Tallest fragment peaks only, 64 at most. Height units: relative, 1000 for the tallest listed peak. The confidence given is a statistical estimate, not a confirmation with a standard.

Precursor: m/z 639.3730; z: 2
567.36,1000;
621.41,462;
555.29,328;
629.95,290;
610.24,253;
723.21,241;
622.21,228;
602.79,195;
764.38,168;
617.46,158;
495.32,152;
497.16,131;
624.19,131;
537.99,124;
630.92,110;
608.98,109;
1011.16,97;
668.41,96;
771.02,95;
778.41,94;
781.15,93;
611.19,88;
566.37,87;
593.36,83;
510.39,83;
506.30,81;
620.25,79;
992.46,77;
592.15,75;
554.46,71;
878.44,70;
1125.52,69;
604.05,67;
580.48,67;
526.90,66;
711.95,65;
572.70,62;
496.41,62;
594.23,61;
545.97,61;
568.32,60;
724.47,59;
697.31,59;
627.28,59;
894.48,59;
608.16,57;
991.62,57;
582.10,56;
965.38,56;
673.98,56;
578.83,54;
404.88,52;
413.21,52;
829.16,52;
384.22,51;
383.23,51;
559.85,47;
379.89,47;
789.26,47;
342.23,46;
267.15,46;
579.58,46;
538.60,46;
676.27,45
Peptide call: GLAAALLLC(+57.02)QNK(+6.02) (confidence 0.99)
PTMs: carbamidomethylation on C9 and a heavy SILAC label on K12
Molecular formula: C49[13C]6H98N16O16S
Calculated monoisotopic mass: 1276.7269 Da
Precursor mass error: +3.6 ppm
Protein: U4/U6.U5 tri-snRNP-associated protein 1 (Sart1, Q9Z315)
Protein positions: 643-654
Precursor neutral mass: 1276.731 Da
Order not fixed by the main ion series: G1-A4, C9-Q10
Fragment annotation:
555.29,y4+
610.24,b7+
723.21,b8+
497.16,b6+
537.99,y4-NH3+
668.41,y5+
781.15,y6+
611.19,b7+ iso1
592.15,b7-H2O+
1125.52,b11+
894.48,y7+
965.38,y8+
384.22,b5+
267.15,y2+

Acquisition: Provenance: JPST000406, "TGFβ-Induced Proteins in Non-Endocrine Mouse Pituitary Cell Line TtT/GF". Sample: Mus musculus. Sample details: strain: TtT/GF; material: cultured cells; silac mix: vehicle (light) and SB431542 TGFβ receptor I inhibitor (heavy); fraction: fraction 23. Enzymatic digestion was performed using trypsin. Mass spectrometer used: LTQ Orbitrap. Fragments were measured at unit resolution, so match them within 0.5 m/z.